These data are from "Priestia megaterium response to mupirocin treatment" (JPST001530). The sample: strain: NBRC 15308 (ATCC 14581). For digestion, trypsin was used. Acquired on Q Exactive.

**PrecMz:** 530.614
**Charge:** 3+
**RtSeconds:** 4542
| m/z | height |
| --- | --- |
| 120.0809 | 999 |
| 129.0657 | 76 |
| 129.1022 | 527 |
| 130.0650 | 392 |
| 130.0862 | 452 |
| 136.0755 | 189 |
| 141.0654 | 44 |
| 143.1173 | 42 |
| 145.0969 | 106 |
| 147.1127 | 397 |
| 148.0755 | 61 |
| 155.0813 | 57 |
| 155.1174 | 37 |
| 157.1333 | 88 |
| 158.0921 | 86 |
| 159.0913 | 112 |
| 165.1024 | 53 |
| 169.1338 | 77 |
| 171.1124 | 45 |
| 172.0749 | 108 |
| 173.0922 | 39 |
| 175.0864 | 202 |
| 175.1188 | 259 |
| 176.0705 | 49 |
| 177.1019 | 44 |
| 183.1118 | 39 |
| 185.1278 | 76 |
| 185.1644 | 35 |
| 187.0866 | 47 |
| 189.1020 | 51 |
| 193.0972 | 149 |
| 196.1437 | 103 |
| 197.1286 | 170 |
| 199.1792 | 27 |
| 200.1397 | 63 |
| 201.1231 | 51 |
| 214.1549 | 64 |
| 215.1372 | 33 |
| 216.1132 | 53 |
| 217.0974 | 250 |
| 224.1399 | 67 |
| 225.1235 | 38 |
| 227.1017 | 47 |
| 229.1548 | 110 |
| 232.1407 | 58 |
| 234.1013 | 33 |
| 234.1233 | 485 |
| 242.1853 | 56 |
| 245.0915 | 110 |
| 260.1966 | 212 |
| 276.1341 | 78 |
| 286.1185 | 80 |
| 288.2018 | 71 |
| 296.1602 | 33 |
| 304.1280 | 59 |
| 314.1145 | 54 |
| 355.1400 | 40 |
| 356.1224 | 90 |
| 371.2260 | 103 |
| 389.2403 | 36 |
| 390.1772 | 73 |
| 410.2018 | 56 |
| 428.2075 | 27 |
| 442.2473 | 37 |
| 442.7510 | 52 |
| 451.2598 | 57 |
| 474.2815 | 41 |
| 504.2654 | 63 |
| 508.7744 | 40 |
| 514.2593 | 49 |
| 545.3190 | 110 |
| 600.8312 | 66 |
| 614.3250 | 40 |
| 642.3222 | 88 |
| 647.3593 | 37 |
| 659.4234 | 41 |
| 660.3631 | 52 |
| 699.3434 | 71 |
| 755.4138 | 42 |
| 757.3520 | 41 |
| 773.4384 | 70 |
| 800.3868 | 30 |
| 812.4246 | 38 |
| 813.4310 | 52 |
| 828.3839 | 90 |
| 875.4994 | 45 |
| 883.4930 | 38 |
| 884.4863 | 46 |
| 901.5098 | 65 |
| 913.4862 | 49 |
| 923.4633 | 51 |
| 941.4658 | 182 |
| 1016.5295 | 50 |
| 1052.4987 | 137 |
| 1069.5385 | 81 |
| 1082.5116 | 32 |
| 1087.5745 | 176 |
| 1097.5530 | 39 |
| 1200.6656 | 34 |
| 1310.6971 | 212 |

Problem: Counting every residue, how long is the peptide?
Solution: 13 residues in total.

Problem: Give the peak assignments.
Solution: {"147.1127": "y1 +K", "260.1966": "y2 +L", "389.2403": "y3 +E", "504.2654": "y4 +D", "660.3631": "y5 +R", "901.5098": "y7 +QI", "451.2598": "y7++", "1016.5295": "y8 +D", "508.7744": "y8++", "1087.5745": "y9 +A", "1200.6656": "y10 +L", "600.8312": "y10++", "390.1772": "b3 +NFQ", "129.1022": "y1-H2O", "130.0862": "y1-NH3", "242.1853": "y2-H2O", "371.2260": "y3-H2O", "883.4930": "y7-H2O", "884.4863": "y7-NH3", "442.2473": "y7-H2O++", "442.7510": "y7-NH3++", "1310.6971": "y11-H2O", "245.0915": "b2-NH3", "1069.5385": "b9-NH3", "234.1233": "a2", "514.2593": "IRDE internal", "120.0809": "immonium F"}

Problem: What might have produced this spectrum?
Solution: NFQLADQIRDELK
Certainty: 99%
Other candidates: none close

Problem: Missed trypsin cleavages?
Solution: 1 missed, following R9.